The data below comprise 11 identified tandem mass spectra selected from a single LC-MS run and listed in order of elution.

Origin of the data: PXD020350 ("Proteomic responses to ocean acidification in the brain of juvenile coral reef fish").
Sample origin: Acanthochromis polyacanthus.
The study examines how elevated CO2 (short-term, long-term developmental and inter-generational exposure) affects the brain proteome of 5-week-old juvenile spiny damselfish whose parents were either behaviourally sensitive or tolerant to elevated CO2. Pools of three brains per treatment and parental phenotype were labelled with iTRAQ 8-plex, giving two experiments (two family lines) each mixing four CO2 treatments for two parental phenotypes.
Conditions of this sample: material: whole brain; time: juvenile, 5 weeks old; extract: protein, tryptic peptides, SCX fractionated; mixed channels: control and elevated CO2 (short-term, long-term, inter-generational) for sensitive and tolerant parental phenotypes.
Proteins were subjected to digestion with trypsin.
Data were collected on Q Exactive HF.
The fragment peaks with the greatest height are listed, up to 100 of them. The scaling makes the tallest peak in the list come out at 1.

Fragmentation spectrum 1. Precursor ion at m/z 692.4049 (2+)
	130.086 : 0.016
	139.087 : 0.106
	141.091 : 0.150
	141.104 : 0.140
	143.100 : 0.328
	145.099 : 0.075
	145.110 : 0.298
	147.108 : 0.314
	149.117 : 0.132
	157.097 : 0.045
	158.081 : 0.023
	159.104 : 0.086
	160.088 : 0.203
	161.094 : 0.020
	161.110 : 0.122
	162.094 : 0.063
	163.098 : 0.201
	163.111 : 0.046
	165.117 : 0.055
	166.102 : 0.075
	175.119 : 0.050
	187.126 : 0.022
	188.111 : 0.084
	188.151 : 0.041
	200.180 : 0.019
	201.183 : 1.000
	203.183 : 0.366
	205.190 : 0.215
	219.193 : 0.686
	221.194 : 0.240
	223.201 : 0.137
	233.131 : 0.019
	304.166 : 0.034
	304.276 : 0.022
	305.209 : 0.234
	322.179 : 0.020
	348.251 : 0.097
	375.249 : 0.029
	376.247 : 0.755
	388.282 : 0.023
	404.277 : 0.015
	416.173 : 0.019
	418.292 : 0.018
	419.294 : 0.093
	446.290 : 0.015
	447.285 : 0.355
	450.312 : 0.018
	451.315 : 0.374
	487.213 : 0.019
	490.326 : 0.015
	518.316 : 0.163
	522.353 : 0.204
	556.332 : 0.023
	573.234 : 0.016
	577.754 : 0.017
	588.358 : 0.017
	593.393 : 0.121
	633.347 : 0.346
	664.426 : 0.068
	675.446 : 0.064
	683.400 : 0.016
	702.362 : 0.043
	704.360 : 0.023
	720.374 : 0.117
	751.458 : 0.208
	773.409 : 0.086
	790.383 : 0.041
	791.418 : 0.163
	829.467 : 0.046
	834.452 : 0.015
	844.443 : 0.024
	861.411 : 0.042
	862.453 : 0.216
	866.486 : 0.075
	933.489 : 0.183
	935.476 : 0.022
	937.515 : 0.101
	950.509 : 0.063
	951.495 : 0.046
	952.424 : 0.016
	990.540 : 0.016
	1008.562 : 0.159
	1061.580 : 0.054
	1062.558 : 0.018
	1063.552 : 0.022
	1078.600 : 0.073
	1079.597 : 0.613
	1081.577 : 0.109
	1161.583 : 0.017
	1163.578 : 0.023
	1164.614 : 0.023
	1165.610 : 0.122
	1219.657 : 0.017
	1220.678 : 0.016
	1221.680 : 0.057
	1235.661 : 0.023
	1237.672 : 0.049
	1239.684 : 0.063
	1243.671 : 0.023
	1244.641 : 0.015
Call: (+304.21)-AAADSAAAK(+304.21) 0.99
Precursor mass error: -1.9 ppm | Bonds covered: 8 of 8
Fragment matches: {"376.25": "b(1)", "451.32": "y(1)", "447.29": "b(2)", "633.35": "b(4)", "305.21": "intact tag", "862.45": "b(7)", "751.46": "y(5)", "522.35": "y(2)", "933.49": "b(8)", "791.42": "b(6)", "518.32": "b(3)", "1008.56": "y(8)", "593.39": "y(3)", "720.37": "b(5)", "937.52": "y(7)", "348.25": "a(1)", "419.29": "a(2)", "773.41": "b(6)-H2O", "866.49": "y(6)", "664.43": "y(4)", "702.36": "b(5)-H2O", "844.44": "b(7)-H2O", "683.40": "parent-H2O++", "990.54": "y(8)-H2O", "834.45": "a(7)", "490.33": "a(3)"}

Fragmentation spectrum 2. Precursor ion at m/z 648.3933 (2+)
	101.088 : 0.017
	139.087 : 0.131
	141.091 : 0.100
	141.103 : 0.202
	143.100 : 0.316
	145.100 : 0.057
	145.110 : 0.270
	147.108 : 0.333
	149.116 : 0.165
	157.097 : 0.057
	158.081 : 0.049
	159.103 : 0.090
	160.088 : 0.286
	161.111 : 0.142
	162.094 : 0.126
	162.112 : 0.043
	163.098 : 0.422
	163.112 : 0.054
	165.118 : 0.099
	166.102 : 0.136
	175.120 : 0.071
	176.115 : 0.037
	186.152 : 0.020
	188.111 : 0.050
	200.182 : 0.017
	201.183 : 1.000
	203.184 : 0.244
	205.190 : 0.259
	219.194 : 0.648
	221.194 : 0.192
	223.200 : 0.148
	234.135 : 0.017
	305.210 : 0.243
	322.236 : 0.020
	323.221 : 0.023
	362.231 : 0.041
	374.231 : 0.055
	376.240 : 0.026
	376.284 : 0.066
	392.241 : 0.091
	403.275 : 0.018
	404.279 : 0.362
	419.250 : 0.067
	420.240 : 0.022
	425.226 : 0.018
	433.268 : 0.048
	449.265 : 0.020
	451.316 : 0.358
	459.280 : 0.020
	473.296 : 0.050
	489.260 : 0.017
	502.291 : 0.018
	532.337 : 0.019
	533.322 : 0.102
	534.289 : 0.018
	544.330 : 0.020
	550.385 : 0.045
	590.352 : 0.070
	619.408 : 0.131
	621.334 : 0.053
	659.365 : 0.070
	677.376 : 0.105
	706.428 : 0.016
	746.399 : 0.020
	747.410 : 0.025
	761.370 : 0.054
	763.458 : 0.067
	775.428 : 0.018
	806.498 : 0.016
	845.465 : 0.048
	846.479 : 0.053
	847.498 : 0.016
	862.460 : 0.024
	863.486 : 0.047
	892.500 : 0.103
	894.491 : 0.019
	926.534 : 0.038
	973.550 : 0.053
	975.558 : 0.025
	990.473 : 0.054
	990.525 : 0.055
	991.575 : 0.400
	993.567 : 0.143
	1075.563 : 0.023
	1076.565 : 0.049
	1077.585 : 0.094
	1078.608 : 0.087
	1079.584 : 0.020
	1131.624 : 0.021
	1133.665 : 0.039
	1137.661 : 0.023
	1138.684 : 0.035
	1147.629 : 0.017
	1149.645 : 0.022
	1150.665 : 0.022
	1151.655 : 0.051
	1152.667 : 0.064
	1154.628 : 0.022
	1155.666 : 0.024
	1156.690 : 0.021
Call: (+304.21)-VEGSPAK(+304.21) 0.99
Precursor mass error: +1.1 ppm | Bonds covered: 5 of 6
Fragment matches: {"404.28": "b(1)", "451.32": "y(1)", "305.21": "intact tag", "619.41": "y(3)", "677.38": "b(4)", "892.50": "y(6)", "533.32": "b(2)", "659.37": "b(4)-H2O", "763.46": "y(5)", "376.28": "a(1)", "845.47": "b(6)", "706.43": "y(4)"}

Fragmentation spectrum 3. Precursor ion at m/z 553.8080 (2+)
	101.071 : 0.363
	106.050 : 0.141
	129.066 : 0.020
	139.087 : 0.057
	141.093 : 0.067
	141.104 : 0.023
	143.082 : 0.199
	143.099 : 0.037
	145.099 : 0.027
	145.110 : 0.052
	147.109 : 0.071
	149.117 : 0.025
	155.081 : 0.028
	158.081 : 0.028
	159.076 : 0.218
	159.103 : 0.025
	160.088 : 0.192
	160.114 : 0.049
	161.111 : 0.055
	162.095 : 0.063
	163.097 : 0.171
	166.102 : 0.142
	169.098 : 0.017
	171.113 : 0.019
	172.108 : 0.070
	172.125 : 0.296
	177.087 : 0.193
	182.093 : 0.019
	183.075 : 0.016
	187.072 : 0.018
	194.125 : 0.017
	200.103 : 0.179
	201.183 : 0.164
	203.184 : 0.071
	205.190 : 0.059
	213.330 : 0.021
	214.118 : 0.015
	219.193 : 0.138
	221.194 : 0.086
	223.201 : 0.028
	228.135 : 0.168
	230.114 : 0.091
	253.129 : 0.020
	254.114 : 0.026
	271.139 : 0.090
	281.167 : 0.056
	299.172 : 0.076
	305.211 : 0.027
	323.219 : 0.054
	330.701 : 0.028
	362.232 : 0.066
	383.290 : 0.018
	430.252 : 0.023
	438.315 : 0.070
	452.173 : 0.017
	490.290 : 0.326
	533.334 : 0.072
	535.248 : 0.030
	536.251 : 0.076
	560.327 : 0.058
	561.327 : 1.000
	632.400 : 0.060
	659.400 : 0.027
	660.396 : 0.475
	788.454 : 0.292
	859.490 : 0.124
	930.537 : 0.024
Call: (+304.21)-GQAVQAAAS 0.99
Precursor mass error: -1.8 ppm | Bonds covered: 8 of 8
Fragment matches: {"561.33": "b(3)", "660.40": "b(4)", "101.07": "Imm-Q", "490.29": "b(2)", "788.45": "b(5)", "159.08": "y(2)-H2O", "143.08": "AA internal", "177.09": "y(2)", "200.10": "QA internal", "228.14": "VQ internal", "106.05": "y(1)", "859.49": "b(6)", "230.11": "y(3)-H2O", "271.14": "QAA internal", "299.17": "QAV internal", "533.33": "a(3)", "172.11": "QA-CO internal", "362.23": "b(1)", "632.40": "a(4)", "305.21": "intact tag", "171.11": "AV internal", "214.12": "AAA internal"}

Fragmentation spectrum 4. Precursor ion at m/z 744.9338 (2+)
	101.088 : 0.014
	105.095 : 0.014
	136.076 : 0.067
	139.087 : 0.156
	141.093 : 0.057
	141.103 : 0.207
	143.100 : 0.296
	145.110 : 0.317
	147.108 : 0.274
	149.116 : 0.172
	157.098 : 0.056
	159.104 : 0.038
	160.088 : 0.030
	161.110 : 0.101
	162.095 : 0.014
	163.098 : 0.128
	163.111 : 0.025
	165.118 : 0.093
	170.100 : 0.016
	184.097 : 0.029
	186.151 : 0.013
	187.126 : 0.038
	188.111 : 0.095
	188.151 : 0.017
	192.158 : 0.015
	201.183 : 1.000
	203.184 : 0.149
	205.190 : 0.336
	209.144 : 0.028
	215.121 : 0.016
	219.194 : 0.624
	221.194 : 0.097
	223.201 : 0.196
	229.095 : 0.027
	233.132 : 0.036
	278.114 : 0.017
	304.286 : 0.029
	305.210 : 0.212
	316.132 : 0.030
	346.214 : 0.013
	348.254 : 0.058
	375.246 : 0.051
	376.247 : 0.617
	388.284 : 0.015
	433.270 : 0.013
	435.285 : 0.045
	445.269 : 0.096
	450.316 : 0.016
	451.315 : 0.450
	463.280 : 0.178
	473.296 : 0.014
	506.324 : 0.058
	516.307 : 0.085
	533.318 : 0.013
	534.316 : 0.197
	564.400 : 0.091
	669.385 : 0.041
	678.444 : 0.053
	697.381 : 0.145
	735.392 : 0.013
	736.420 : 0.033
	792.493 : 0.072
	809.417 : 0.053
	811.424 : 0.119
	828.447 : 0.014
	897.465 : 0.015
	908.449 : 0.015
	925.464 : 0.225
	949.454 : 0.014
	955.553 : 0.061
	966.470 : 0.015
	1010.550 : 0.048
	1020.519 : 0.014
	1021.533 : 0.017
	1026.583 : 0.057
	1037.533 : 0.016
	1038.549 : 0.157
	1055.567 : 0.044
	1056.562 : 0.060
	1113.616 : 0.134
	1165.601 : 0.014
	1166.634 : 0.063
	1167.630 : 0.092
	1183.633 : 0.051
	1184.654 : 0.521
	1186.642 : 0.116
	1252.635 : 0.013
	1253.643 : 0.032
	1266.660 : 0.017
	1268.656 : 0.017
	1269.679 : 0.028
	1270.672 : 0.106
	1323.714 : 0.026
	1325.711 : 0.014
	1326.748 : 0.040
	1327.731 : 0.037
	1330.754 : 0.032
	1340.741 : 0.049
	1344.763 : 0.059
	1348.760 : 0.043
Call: (+304.21)-ASAYNNLK(+304.21) 0.99
Precursor mass error: -1.8 ppm | Bonds covered: 7 of 7
Fragment matches: {"376.25": "b(1)", "451.32": "y(1)", "925.46": "b(6)", "305.21": "intact tag", "534.32": "b(3)", "463.28": "b(2)", "1038.55": "b(7)", "697.38": "b(4)", "1113.62": "y(7)", "811.42": "b(5)", "445.27": "b(2)-H2O", "564.40": "y(2)", "516.31": "b(3)-H2O", "792.49": "y(4)", "136.08": "Imm-Y", "955.55": "y(5)", "506.32": "a(3)", "348.25": "a(1)", "1026.58": "y(6)", "678.44": "y(3)", "1010.55": "a(7)", "435.29": "a(2)", "669.39": "a(4)", "736.42": "parent-NH3++", "897.47": "a(6)"}

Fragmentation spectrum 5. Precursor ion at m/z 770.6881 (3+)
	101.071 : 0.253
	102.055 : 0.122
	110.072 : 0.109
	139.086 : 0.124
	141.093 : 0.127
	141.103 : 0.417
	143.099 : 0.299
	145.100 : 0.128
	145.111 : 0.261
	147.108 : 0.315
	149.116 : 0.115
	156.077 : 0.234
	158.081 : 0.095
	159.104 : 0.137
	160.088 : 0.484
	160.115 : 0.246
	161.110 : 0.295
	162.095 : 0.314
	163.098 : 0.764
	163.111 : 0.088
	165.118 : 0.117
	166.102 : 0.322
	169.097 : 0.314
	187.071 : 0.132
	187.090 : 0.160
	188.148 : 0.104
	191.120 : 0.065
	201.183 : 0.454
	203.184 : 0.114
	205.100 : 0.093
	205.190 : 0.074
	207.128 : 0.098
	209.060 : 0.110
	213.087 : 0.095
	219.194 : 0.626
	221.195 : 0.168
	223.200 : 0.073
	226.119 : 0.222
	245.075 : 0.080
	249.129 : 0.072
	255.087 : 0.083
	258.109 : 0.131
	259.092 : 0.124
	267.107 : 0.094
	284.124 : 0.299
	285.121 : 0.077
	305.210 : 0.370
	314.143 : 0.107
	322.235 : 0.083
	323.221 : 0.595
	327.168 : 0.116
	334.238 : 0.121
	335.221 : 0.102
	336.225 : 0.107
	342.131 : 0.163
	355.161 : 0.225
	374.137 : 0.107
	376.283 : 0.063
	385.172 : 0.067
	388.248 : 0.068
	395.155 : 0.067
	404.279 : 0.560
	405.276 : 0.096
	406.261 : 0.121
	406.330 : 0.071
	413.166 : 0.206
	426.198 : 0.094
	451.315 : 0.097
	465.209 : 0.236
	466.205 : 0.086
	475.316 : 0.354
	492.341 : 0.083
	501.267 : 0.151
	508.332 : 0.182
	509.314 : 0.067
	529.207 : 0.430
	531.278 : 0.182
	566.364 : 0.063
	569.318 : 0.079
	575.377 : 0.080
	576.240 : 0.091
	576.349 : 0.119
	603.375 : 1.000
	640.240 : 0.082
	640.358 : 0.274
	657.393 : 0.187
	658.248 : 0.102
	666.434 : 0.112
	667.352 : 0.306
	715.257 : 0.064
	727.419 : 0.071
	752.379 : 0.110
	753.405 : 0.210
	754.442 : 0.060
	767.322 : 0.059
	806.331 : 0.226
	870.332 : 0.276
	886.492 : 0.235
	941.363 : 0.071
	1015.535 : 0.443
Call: (+304.21)-VAQPADEPAGEAPDEPM(+15.99)EH 0.99
Precursor mass error: +0.0 ppm | Bonds covered: 11 of 18
Fragment matches: {"603.38": "b(3)", "404.28": "b(1)", "1015.54": "b(7)", "529.21": "y(4)", "305.21": "intact tag", "475.32": "b(2)", "284.12": "PAD internal", "870.33": "y(7)", "101.07": "Imm-Q", "465.21": "y(4)-CH4SO", "886.49": "b(6)", "156.08": "y(1)", "806.33": "y(7)-CH4SO", "355.16": "EPAG internal", "226.12": "PAG internal", "413.17": "PADE internal", "342.13": "DEP internal", "258.11": "AGE internal", "102.06": "Imm-E", "110.07": "Imm-H", "374.14": "EPM(+15.99) internal", "658.25": "y(5)", "267.11": "y(2)-H2O", "426.20": "PAGEA internal", "640.24": "y(5)-H2O", "575.38": "a(3)", "285.12": "y(2)", "941.36": "y(8)", "715.26": "PDEPM(+15.99)E internal", "376.28": "a(1)", "754.44": "b(5)-NH3"}

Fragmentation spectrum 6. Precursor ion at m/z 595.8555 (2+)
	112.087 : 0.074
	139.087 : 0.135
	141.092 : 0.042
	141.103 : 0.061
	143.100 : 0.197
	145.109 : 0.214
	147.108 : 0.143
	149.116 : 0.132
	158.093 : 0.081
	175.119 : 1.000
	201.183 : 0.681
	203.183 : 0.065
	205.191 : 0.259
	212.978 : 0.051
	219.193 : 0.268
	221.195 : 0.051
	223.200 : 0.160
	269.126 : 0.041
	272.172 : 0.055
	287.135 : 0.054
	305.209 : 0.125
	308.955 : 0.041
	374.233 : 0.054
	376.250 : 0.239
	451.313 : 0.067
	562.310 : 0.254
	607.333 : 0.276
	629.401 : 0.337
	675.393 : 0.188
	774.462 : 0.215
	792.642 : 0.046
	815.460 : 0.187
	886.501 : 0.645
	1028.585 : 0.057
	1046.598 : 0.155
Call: (+304.21)-AADLVIER 0.99
Precursor mass error: -0.8 ppm | Bonds covered: 5 of 7
Fragment matches: {"175.12": "y(1)", "629.40": "y(5)", "562.31": "b(3)", "376.25": "b(1)", "774.46": "b(5)", "675.39": "b(4)", "815.46": "y(7)", "158.09": "y(1)-NH3", "112.09": "Imm-R-NH3", "287.14": "y(2)-NH3"}

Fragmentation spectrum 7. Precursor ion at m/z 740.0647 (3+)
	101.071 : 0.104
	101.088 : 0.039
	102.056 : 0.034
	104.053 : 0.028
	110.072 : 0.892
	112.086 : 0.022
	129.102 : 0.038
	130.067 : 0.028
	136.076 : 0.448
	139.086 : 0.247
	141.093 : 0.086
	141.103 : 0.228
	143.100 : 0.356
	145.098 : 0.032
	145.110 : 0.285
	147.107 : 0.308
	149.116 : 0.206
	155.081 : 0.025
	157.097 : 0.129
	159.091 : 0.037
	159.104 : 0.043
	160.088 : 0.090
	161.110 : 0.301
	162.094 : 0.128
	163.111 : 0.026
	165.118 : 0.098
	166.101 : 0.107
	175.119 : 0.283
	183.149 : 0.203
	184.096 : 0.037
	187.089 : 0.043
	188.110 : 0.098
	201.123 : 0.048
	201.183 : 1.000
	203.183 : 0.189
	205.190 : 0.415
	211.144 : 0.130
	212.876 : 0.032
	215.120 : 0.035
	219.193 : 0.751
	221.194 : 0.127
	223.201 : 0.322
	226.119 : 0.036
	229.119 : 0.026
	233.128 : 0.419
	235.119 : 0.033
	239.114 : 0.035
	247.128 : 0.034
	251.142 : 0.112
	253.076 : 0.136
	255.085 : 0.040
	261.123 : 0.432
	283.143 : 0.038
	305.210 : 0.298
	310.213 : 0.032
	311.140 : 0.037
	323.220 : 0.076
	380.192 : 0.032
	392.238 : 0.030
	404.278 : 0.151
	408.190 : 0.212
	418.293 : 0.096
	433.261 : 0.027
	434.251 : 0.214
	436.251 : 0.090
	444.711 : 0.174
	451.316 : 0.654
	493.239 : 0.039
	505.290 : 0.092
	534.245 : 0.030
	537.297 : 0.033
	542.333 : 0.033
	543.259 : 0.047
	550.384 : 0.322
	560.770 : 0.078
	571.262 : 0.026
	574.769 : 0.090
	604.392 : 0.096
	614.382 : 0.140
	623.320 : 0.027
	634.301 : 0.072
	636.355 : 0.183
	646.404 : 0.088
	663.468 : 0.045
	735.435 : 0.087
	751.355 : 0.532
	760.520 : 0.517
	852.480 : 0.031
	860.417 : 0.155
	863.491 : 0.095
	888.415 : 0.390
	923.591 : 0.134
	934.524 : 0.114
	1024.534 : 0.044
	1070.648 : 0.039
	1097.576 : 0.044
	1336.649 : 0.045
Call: (+304.21)-EAMDHPYFYPIVK(+304.21) 0.99
Precursor mass error: -1.4 ppm | Bonds covered: 10 of 12
Fragment matches: {"110.07": "Imm-H", "451.32": "y(1)", "751.36": "b(4)", "760.52": "y(4)", "136.08": "Imm-Y", "888.42": "b(5)", "550.38": "y(2)", "305.21": "intact tag", "434.25": "b(1)", "408.19": "PYF internal", "444.71": "b(5)++", "860.42": "a(5)", "505.29": "b(2)", "574.77": "b(7)++", "663.47": "y(3)", "1070.65": "y(6)", "493.24": "b(6)++", "102.06": "Imm-E", "310.21": "PIV internal", "104.05": "Imm-M"}
Likely co-fragmented peptide: (+304.21)-MTVVQAYVGDTHYK(+304.21) (3+, m/z 740.74): b(2) 537.30, y(2) 614.38, b(4) 735.44, y(4) 852.48, b(5) 863.49, b(6) 934.52, y(6) 1024.53

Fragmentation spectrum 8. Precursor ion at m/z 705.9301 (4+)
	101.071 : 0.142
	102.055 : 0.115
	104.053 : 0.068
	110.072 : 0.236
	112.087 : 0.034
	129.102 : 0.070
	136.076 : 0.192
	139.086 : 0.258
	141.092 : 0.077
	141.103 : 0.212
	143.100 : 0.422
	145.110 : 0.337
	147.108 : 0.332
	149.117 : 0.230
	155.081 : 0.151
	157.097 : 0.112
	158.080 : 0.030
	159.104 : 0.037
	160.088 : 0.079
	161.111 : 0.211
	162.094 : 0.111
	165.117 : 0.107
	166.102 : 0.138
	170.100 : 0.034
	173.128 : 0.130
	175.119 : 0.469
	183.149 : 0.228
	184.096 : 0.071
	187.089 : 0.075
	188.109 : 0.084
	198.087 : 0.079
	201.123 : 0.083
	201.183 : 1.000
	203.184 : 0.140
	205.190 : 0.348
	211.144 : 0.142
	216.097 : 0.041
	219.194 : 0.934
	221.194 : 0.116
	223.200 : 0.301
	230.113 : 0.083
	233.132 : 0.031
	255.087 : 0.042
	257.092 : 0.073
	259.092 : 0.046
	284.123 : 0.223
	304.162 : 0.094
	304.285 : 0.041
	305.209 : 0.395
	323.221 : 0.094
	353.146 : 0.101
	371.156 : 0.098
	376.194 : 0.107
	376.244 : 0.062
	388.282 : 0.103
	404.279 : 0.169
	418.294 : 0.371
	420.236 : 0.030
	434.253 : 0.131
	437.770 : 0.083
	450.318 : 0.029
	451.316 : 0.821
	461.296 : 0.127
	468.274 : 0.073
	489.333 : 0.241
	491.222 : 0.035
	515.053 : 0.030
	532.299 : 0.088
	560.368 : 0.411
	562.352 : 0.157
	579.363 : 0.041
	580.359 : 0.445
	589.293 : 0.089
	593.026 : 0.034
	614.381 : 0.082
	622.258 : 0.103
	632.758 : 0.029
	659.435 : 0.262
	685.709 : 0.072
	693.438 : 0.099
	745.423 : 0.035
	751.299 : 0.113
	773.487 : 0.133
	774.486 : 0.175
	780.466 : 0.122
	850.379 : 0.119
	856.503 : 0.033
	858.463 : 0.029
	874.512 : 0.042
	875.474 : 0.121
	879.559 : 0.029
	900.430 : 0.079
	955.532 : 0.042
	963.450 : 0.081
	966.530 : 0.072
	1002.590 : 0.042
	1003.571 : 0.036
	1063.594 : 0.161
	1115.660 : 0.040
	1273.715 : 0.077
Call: (+304.21)-LAAVNTQLK(+304.21)PLPGESLEK(+304.21) 0.99
Precursor mass error: +0.9 ppm | Bonds covered: 15 of 17
Fragment matches: {"451.32": "y(1)", "580.36": "y(2)", "560.37": "b(3)", "305.21": "intact tag", "418.29": "b(1)", "659.44": "b(4)", "489.33": "b(2)", "284.12": "PGE internal", "774.49": "b(9)++", "1063.59": "y(7)", "562.35": "y(2)-H2O", "101.07": "Imm-Q", "773.49": "b(5)", "780.47": "y(4)", "102.06": "Imm-E", "693.44": "y(3)", "371.16": "PGES internal", "532.30": "y(7)++", "1273.72": "y(9)", "966.53": "y(6)", "874.51": "b(6)", "1002.59": "b(7)", "1115.66": "b(8)", "856.50": "b(6)-H2O", "879.56": "b(11)++"}

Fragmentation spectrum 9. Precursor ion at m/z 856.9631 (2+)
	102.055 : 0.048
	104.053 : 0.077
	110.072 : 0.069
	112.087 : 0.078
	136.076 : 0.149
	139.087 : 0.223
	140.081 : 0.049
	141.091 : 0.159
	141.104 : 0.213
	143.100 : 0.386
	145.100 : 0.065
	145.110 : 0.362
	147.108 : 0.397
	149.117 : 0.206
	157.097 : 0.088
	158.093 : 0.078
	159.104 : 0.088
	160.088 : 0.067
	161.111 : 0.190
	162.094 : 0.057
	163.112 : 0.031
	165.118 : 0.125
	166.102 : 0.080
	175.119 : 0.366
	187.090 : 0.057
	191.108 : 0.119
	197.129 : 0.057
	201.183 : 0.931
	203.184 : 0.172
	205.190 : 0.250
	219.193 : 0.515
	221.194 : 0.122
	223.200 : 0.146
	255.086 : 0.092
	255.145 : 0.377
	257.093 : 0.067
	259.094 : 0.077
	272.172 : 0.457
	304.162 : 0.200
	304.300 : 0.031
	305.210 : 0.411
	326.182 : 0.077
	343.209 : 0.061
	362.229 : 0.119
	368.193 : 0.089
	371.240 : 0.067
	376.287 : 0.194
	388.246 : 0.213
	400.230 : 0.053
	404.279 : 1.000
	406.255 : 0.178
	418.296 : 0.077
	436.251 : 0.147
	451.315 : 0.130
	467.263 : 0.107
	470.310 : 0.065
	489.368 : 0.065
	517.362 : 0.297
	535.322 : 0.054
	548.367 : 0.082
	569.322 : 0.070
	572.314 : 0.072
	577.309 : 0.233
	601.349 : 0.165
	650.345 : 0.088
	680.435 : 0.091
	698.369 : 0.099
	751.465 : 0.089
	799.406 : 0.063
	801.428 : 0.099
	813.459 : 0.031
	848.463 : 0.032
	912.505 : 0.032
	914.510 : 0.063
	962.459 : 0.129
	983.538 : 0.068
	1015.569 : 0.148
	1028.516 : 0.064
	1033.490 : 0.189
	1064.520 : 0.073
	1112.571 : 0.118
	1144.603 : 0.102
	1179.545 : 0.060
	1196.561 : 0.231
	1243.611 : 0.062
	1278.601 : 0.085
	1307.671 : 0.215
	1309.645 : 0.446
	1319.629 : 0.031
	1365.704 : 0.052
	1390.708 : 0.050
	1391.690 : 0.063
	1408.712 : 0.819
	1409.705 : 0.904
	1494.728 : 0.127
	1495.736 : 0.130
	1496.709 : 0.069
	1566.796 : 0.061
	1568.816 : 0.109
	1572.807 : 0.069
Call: (+304.21)-TYETLAEMVVPR 0.99
Precursor mass error: -0.3 ppm | Bonds covered: 11 of 11
Fragment matches: {"272.17": "y(2)", "255.15": "y(2)-NH3", "175.12": "y(1)", "1307.67": "y(11)", "406.26": "b(1)", "601.35": "y(5)", "136.08": "Imm-Y", "1015.57": "y(9)", "1112.57": "b(7)", "1144.60": "y(10)", "801.43": "y(7)", "698.37": "b(3)", "112.09": "Imm-R-NH3", "158.09": "y(1)-NH3", "104.05": "Imm-M", "569.32": "b(2)", "983.54": "b(6)", "371.24": "y(3)", "470.31": "y(4)", "914.51": "y(8)", "799.41": "b(4)", "1243.61": "b(8)", "102.06": "Imm-E", "848.46": "parent-NH3++", "912.51": "b(5)"}
Likely co-fragmented peptide: (+304.21)-MVDMLQDSFPAR (2+, m/z 857.43): y(3) 343.21, b(2) 535.32, y(5) 577.31, b(3) 650.35, y(9) 1064.52, y(10) 1179.55

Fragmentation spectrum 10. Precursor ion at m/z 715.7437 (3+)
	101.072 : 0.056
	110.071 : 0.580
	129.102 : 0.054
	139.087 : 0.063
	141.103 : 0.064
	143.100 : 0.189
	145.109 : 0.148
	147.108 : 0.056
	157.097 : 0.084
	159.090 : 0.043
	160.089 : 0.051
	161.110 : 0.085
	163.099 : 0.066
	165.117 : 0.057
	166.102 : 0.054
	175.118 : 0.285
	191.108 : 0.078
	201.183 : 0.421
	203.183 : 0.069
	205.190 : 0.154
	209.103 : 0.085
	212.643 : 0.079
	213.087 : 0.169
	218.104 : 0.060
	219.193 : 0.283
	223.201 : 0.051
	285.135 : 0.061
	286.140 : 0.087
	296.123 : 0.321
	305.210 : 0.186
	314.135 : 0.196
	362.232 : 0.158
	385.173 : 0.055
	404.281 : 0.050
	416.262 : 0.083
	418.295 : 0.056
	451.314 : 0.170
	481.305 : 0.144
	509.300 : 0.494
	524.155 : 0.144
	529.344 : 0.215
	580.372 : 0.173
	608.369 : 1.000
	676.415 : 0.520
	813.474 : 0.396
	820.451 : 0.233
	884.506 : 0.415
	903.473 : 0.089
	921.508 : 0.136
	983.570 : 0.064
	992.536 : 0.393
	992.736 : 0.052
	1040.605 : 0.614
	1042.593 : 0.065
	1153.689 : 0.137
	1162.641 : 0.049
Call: (+304.21)-GFVPDTAIGVAHFLLQR 0.99
Precursor mass error: +2.0 ppm | Bonds covered: 14 of 16
Fragment matches: {"608.37": "b(3)", "1040.61": "y(9)", "110.07": "Imm-H", "676.42": "y(5)", "509.30": "b(2)", "884.51": "y(7)", "813.47": "y(6)", "992.54": "b(7)", "296.12": "PDT-H2O internal", "175.12": "y(1)", "820.45": "b(5)", "529.34": "y(4)", "314.14": "PDT internal", "305.21": "intact tag", "580.37": "a(3)", "213.09": "PD internal", "362.23": "b(1)", "481.31": "a(2)", "1153.69": "y(10)", "921.51": "b(6)", "903.47": "b(6)-H2O", "209.10": "AH internal", "157.10": "GV internal", "416.26": "y(3)", "983.57": "y(8)", "285.14": "HF internal", "101.07": "Imm-Q", "385.17": "PDTA internal", "129.10": "GV-CO internal", "1162.64": "b(9)"}

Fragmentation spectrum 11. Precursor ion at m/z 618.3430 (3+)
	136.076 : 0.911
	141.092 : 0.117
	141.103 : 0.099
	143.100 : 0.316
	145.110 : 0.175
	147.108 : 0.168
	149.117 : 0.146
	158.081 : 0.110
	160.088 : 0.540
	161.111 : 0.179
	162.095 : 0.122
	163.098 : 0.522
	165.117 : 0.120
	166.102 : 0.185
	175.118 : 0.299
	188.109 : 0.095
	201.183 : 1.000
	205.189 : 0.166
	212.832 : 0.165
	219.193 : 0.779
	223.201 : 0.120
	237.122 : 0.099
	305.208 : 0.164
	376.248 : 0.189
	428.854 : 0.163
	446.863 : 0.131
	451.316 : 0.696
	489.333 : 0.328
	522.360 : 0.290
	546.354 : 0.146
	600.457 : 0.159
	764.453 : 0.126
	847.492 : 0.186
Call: (+304.21)-AIGAFTYDSTAK(+304.21) 0.99
Precursor mass error: -6.5 ppm | Bonds covered: 5 of 11
Fragment matches: {"136.08": "Imm-Y", "451.32": "y(1)", "489.33": "b(2)", "376.25": "b(1)", "847.49": "b(6)-H2O", "546.35": "b(3)", "764.45": "b(5)"}